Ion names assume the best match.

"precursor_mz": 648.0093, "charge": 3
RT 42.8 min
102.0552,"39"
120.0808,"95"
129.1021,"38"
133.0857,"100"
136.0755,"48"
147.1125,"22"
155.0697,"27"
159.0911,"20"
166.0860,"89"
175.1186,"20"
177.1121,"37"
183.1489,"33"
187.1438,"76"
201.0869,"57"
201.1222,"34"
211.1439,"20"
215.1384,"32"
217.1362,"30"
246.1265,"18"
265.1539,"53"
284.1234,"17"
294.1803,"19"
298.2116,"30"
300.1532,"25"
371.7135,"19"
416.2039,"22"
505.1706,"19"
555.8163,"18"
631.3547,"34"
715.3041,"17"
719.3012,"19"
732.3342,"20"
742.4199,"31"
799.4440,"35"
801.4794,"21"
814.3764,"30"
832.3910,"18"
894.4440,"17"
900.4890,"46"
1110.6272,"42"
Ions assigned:
| m/z | ion |
|---|---|
| 175.1186 | y1 +R |
| 742.4199 | y7 |
| 371.7135 | y7²⁺ |
| 799.4440 | y8 +G |
| 900.4890 | y9 +T |
| 1110.6272 | y11 +PL |
| 555.8163 | y11²⁺ |
| 215.1384 | b2 +TI |
| 719.3012 | b6 |
| 832.3910 | b7 +I |
| 814.3764 | b7-H2O |
| 187.1438 | a2 |
| 505.1706 | internal TDC[Carbamidomethyl]Q |
Proposed peptide: TITDC[Carbamidomethyl]QIPLTGPNSIVGR - 0.90
Molecular formula: C82H140N24O28S; Theoretical neutral mass: 1940.9990 Da; Precursor error: +3.7 ppm; Bonds covered: 7 of 17; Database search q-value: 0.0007; Neutral mass: 1941.006 Da; Residues the ladder does not order: T1-I2, T3-Q6, P8-L9, P12-G17

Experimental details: The sample was prepared from Arabidopsis thaliana. Sample conditions: material: anthers; time: flower stage 12-15; genotype: QQS overexpression (35S:QQS-Flag); extract: anti-FLAG immunoprecipitation. Enzymatic digestion was performed using trypsin. Instrument: LTQ; fragmentation: HCD.